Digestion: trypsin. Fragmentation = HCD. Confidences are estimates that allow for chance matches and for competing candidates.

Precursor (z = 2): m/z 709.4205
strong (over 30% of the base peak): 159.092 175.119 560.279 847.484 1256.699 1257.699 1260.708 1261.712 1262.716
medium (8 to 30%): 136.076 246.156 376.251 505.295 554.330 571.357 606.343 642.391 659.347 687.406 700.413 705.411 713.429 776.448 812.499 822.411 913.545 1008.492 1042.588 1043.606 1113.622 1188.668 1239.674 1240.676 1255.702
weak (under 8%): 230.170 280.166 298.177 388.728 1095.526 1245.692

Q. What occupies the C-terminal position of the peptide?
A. Arginine, i.e. R.

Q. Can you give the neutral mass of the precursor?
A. The neutral mass is 1416.826 Da, from (m/z − 1.00728) × 2.

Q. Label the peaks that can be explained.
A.
y1	175.119
y5	571.357
y6	642.391
y7	713.429
y8	812.499
y9	913.545
y10	1042.588
b1	376.251
b2	505.295
b3	606.343
b4	705.411
b5	776.448
b6	847.484
b8	1043.606
y5-NH3	554.330
b4-H2O	687.406
p-H2O++	700.413
int(PVT-H2O)	280.166
int(PVT)	298.177

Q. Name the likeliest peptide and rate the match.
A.
  (tmtpro)-AETVAAPVTVR - confident

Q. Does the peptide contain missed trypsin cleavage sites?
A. Count: 0.

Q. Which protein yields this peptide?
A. Ubiquitin carboxyl-terminal hydrolase 47 (Usp47, Q8BY87), residues 725 to 735.

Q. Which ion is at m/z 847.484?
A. That peak, m/z 847.484, is b6: the first 6 residues (AETVAA), charge 1+.